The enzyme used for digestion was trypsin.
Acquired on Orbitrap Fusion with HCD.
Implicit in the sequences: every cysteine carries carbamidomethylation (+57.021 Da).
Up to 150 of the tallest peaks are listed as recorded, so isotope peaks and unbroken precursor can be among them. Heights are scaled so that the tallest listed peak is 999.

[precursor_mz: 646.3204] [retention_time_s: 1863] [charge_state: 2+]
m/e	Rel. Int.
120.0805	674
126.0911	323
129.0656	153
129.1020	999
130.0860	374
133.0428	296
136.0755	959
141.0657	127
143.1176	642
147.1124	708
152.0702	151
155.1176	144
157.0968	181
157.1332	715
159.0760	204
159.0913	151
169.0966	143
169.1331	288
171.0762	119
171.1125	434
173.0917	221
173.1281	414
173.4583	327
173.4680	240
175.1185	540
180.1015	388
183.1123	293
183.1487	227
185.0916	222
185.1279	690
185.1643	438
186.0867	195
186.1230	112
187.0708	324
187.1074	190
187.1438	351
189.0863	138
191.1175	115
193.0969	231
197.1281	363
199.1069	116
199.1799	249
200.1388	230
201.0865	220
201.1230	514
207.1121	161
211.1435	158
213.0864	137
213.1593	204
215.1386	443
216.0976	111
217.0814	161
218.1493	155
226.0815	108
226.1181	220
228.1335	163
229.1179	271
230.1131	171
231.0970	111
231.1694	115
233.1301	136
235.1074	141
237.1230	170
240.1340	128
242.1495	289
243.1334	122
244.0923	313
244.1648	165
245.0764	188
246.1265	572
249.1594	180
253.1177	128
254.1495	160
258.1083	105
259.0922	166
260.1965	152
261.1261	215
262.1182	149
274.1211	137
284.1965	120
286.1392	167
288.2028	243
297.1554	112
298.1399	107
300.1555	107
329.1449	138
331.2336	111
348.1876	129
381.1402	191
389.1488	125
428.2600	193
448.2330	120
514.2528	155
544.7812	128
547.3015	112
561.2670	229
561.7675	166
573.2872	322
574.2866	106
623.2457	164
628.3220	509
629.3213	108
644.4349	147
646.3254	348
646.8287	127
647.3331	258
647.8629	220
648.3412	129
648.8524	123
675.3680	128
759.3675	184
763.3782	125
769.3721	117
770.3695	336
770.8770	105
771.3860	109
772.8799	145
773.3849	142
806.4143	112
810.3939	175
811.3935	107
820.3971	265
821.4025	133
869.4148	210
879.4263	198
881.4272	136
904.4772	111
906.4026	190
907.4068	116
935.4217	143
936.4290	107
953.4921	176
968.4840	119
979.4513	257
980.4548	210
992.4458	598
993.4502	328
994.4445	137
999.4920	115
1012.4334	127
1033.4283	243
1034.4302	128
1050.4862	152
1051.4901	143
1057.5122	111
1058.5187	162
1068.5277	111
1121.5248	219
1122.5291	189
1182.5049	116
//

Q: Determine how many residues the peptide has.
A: 11 amino acid residues.

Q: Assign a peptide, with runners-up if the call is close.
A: AVAAGYWHNFR - 98%

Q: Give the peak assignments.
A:
- immonium Y, 136.0755
- immonium F, 120.0805
- a2, 143.1176
- y1, 175.1185
- b2, 171.1125
- y4, 573.2872
- b3, 242.1495
- y7, 979.4513
- y9^2, 561.2670
- y9, 1121.5248
- y7 isotope, 980.4548
- y9 isotope, 1122.5291
- y5, 759.3675
- y9^2 isotope, 561.7675
- y8, 1050.4862
- immonium W, 159.0913
- y8 isotope, 1051.4901
- y4 isotope, 574.2866

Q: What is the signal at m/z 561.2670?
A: Ion y9^2 is the peak at m/z 561.2670: the last 9 residues (AAGYWHNFR), charge 2+.

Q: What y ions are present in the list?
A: y1, y4, y5, y7, y8 and y9.

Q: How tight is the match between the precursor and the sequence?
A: Calculation gives m/z 646.3202, hence an error of +0.4 ppm.

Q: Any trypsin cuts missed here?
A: Count: 0.